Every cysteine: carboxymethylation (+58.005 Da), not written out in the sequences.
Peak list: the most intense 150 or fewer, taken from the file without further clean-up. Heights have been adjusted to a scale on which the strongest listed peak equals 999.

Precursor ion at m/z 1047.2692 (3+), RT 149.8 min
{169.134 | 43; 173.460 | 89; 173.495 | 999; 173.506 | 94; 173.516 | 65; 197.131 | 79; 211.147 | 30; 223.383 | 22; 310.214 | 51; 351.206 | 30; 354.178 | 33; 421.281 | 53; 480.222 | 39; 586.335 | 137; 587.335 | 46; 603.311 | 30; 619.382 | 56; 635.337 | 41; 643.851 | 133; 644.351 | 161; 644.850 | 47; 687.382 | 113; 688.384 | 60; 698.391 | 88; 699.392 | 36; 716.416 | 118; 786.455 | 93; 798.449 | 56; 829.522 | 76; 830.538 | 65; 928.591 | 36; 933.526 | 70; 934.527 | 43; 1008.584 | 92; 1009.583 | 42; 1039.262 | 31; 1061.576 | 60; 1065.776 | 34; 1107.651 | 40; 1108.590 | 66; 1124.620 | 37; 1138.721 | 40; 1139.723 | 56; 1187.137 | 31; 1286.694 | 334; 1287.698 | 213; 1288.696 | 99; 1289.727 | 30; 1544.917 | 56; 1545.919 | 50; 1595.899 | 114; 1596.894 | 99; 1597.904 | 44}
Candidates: {"FSSAPLIPLPTPPIIPVLPQQFVTPTNVR": "very likely, 90%"}
Modified residues: none | Formula: C150H239N35O38 | Precursor error: +0.4 ppm | Explained intensity: 55% | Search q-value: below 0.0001 | Order taken from the database: F1-L6, I7-L9, P10-T11, P12-I15, P16-L18, P19-Q20, P25-R29
Fragment matches:
- internal IPV, 310.214
- internal PQQ, 354.178
- internal PLIP, 421.281
- y5+, 586.335
- y5+ isotope, 587.335
- b6+, 603.311
- internal PTPPII, 619.382
- y11-NH3++, 635.337
- y11++, 643.851
- y11++ isotope, 644.351
- y11++ 2nd isotope, 644.850
- y6+, 687.382
- y6+ isotope, 688.384
- b7-H2O+, 698.391
- b7-H2O+ isotope, 699.392
- y7+, 786.455
- y14++, 798.449
- y8+, 933.526
- y8+ isotope, 934.527
- y18++, 1008.584
- y9+, 1061.576
- y20++, 1107.651
- b11+, 1124.620
- y11+, 1286.694
- y11+ isotope, 1287.698
- y11+ 2nd isotope, 1288.696
- b15+, 1544.917
- b15+ isotope, 1545.919
- y14+, 1595.899
- y14+ isotope, 1596.894
- y14+ 2nd isotope, 1597.904

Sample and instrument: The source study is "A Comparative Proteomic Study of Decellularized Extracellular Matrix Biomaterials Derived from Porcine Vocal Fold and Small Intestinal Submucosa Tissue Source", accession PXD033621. The sample analysed here came from Sus scrofa. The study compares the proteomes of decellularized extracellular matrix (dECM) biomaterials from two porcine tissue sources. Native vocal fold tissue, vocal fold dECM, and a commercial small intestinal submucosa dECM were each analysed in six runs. The sample: material: vocal fold; treatment: decellularized. Protein digestion was performed with trypsin. The instrument was Orbitrap Fusion.